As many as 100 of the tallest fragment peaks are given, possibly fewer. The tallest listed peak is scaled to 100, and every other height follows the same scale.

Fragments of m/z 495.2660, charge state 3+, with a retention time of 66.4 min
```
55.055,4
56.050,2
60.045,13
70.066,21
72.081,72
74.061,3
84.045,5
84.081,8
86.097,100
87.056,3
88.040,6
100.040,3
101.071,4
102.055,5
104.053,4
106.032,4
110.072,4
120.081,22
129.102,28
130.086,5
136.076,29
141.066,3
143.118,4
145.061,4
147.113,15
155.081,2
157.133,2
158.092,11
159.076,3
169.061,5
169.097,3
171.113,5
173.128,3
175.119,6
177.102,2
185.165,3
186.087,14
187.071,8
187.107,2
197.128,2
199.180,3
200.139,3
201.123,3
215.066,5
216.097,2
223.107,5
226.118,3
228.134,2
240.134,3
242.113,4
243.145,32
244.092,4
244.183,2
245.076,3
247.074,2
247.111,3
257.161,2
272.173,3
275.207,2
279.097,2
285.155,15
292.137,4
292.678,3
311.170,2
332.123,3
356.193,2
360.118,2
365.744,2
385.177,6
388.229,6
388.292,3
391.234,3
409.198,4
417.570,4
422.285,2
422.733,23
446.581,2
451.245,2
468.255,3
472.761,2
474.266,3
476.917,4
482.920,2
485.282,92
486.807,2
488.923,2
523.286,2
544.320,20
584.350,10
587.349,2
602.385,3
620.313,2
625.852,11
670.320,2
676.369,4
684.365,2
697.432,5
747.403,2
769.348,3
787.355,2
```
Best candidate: NAVAGDTSALVPGGVR [very high]
Modifications: none
Formula: C62H106N20O22
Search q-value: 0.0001
From protein: Serine hydroxymethyltransferase (CNAG_04601, J9VY95)
Residues: 391-406
Precursor neutral mass: 1482.776 Da
Order not fixed by the main ion series: N1-A2, G5-A9, G13-V15
Matched peaks:
86.097: imm L/I
485.282: y5
72.081: imm V
243.145: y5 2+
70.066: imm P
285.155: b3
186.087: b2
60.045: imm S
158.092: a2
584.350: y6
388.229: y4
175.119: y1
88.040: imm D
171.113: internal-AV
169.061: b2-NH3
697.432: y7
676.369: y15-H2O 2+
143.118: internal-AV-CO
244.092: internal-AGD
74.061: imm T
468.255: y5-NH3
87.056: a1
769.348: b9-H2O
292.678: y6 2+
141.066: internal-SA-H2O
159.076: internal-SA
787.355: b9
356.193: b4
228.134: internal-VAG
311.170: internal-VPGG
155.081: internal-PG
257.161: a3
197.128: internal-VP

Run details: The sample comes from Cryptococcus neoformans VNI. The protease here was trypsin. Instrument | Q Exactive HF.